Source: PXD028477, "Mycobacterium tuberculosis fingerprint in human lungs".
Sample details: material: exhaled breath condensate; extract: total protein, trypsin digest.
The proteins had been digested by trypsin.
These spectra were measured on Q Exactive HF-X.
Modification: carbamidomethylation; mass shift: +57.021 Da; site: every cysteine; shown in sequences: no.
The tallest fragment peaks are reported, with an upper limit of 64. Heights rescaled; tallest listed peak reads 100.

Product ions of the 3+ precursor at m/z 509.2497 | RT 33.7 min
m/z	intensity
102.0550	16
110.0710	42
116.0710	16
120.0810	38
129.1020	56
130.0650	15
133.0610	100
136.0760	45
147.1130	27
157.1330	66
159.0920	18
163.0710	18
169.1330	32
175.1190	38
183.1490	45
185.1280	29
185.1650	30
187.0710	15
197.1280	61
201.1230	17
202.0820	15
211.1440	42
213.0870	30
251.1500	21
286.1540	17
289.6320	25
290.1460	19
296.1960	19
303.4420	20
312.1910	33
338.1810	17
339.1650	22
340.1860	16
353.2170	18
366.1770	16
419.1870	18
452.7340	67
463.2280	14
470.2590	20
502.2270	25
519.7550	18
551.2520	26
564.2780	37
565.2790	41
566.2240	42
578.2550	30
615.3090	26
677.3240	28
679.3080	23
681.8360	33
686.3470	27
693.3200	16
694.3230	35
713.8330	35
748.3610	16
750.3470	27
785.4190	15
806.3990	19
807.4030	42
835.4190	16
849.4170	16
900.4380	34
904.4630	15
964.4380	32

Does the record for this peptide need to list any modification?
Yes. The peptide carries the following: oxidation on M10.

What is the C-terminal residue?
Arginine (R)

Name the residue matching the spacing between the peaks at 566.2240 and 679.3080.
The difference is 113.0840, which corresponds to leucine or isoleucine (L/I), residue mass 113.0841.

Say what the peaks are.
mz,ion
102.0550,E immonium
110.0710,H immonium
169.1330,a2
175.1190,y1
197.1280,b2
290.1460,y2
339.1650,b6 2+
366.1770,DIH internal
419.1870,y3
463.2280,PDIH internal
502.2270,y4-CH4SO
551.2520,y9 2+
566.2240,y4
578.2550,PDIHD internal
615.3090,y5-CH4SO
677.3240,b6
679.3080,y5
681.8360,y12-CH4SO 2+
686.3470,y6-CH4SO
713.8330,y12 2+
750.3470,y6
785.4190,y7-CH4SO
849.4170,y7
900.4380,y8-CH4SO
964.4380,y8

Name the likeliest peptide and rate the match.
VPDIHDVALM[Oxidation]EDR (confidence 99%)

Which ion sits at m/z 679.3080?
The peak at m/z 679.3080 is y5: the last 5 residues (LMEDR), charge 1+.

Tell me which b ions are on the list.
b2 and b6.

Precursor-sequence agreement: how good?
Calculated m/z 509.2487 implies an error of +2.0 ppm.

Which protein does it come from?
Malate synthase G (glcB, P9WK17, Mycobacterium tuberculosis), residues 622 to 634.